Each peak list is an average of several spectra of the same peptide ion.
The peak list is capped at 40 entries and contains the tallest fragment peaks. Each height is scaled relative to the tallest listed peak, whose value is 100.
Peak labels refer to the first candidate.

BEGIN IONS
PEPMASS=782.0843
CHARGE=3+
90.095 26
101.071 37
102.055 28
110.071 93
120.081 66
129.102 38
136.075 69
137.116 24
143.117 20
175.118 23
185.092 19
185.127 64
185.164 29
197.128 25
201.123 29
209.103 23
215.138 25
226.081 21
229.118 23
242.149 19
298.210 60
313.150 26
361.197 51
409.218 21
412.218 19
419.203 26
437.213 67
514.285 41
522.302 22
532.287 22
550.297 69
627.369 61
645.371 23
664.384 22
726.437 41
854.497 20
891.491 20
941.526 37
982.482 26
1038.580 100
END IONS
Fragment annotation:
ion	m/z
imm Q	101.071
a1	102.055
imm H	110.071
internal-PS	185.092
y1	185.127
a2	201.123
internal-AH	209.103
b2	229.118
y2	298.210
internal-PSQ	313.150
a4	409.218
internal-PSQV	412.218
b4-H2O	419.203
b4	437.213
y4	514.285
a5	522.302
b10(2+)	532.287
b5	550.297
y5	627.369
b6-H2O	645.371
y6	726.437
y7	854.497
b8	891.491
y8	941.526
y9	1038.580
What it could be:
1. EVAHIIIDATNEPSQVISEIR[Label:13C(6)15N(4)], probability 99%
PTMs: a heavy SILAC label on R21
Formula: C95[13C]6H168N24[15N]4O35
Theoretical neutral mass: 2343.2310 Da
Intensity explained: 67%

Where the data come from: The sample analysed here came from Escherichia coli. Fragmentation: HCD.